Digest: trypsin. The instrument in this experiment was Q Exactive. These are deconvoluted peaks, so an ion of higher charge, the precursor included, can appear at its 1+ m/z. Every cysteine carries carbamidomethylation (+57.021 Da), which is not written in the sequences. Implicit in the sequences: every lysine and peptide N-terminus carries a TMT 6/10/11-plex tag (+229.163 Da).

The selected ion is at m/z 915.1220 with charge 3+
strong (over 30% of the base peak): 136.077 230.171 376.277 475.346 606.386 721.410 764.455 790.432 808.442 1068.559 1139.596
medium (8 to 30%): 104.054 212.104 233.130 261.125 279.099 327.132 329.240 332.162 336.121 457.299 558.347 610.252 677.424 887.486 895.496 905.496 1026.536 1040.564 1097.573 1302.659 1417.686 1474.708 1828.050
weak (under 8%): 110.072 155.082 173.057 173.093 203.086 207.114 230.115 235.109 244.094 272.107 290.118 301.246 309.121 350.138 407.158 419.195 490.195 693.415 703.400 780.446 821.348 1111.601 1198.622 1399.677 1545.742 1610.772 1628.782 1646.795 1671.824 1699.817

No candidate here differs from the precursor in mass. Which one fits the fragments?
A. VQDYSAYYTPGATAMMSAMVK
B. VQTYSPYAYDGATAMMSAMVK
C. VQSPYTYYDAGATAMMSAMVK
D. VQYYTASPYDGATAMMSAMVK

B, namely VQTYSPYAYDGATAMMSAMVK. How many b and y ions match? 15 for A, 22 for B, 17 for C and 17 for D.

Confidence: 99%
Peaks accounted for:
| m/z | ion |
|---|---|
| 104.05 | Imm-M |
| 136.08 | Imm-Y |
| 155.08 | int. AT-18 |
| 173.06 | int. DG |
| 173.09 | int. AT |
| 203.09 | int. AM |
| 207.11 | int. YA-28 |
| 212.10 | int. QT-18 |
| 230.12 | int. QT |
| 230.17 | whole tag |
| 233.13 | int. PY-28 |
| 235.11 | int. YA |
| 244.09 | int. DGA |
| 261.13 | int. PY |
| 272.11 | int. MSA-18 |
| 279.10 | int. YD |
| 290.12 | int. MSA |
| 301.25 | a(1) |
| 329.24 | b(1) |
| 332.16 | int. PYA |
| 336.12 | int. YDG |
| 350.14 | int. AYD |
| 376.28 | y(1) |
| 407.16 | int. AYDG |
| 419.20 | int. SPYA |
| 457.30 | b(2) |
| 475.35 | y(2) |
| 558.35 | b(3) |
| 606.39 | y(3) |
| 610.25 | int. PYAYD |
| 677.42 | y(4) |
| 693.42 | a(4) |
| 703.40 | b(4)-18 |
| 721.41 | b(4) |
| 764.46 | y(5) |
| 780.45 | a(5) |
| 790.43 | b(5)-18 |
| 808.44 | b(5) |
| 887.49 | b(6)-18 |
| 895.50 | y(6) |
| 905.50 | b(6) |
| 1026.54 | y(7) |
| 1040.56 | a(7) |
| 1068.56 | b(7) |
| 1097.57 | y(8) |
| 1111.60 | a(8) |
| 1139.60 | b(8) |
| 1198.62 | y(9) |
| 1302.66 | b(9) |
| 1399.68 | b(10)-18 |
| 1417.69 | b(10) |
| 1474.71 | b(11) |
| 1545.74 | b(12) |
| 1628.78 | b(13)-18 |
| 1646.80 | b(13) |
| 1699.82 | b(14)-18 |